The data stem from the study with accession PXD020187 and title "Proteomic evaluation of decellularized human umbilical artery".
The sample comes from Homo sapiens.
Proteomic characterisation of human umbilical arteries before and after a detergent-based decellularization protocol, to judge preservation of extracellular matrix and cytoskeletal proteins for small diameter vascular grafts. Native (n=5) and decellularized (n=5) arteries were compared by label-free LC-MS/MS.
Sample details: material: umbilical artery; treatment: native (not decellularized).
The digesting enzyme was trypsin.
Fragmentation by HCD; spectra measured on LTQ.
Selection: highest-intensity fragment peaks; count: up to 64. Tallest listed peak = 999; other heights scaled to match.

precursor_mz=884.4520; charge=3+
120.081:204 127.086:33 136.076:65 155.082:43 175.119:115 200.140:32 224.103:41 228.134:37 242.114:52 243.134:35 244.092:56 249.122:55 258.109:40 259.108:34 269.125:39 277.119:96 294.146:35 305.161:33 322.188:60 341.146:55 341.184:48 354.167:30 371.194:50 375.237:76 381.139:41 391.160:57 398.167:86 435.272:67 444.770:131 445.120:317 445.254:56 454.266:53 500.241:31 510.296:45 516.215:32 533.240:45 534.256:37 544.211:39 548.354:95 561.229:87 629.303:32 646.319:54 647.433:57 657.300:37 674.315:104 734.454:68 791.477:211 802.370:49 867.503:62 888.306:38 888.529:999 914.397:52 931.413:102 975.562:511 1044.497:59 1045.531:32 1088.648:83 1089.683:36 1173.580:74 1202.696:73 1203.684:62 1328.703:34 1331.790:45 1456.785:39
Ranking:
* GPNEYIQEIEFENLSPGSVIIFR - almost certain
Mods: none
Molecular formula: C121H183N29O38
Theoretical neutral mass: 2650.3279 Da
Precursor error: +2.4 ppm
Bond coverage: 18 of 22
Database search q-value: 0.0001
Taxon: Homo sapiens
Precursor neutral mass: 2650.334 Da
Ions assigned:
120.081 204 F immonium
127.086 33 a2
136.076 65 Y immonium
155.082 43 b2
175.119 115 y1
200.140 32 int(NL-CO)
224.103 41 int(SPG-H2O)
228.134 37 int(NL)
242.114 52 int(SPG)
243.134 35 int(EI)
244.092 56 int(NE)
249.122 55 int(EF-CO)
258.109 40 int(QE)
259.108 34 int(EF-H2O)
269.125 39 b3
277.119 96 int(EF)
294.146 35 none
305.161 33 y2-NH3
322.188 60 y2
341.146 55 int(PNE)
341.184 48 int(PGSV)
354.167 30 none
371.194 50 int(IQE)
375.237 76 none
381.139 41 b4-NH3
391.160 57 int(FEN)
398.167 86 b4
435.272 67 y3
444.770 131 y8++
445.120 317 none
445.254 56 none
454.266 53 int(PGSVI)
500.241 31 none
510.296 45 none
516.215 32 none
533.240 45 none
534.256 37 int(EYIQ)
544.211 39 none
548.354 95 y4
561.229 87 b5
629.303 32 none
646.319 54 a6
647.433 57 none
657.300 37 none
674.315 104 b6
734.454 68 y6
791.477 211 y7
802.370 49 b7
867.503 62 none
888.306 38 none
888.529 999 y8
914.397 52 b8-NH3
931.413 102 b8
975.562 511 y9
1044.497 59 b9
1045.531 32 none
1088.648 83 y10
1089.683 36 none
1173.580 74 none
1202.696 73 y11
1203.684 62 none
1328.703 34 none
1331.790 45 none
1456.785 39 none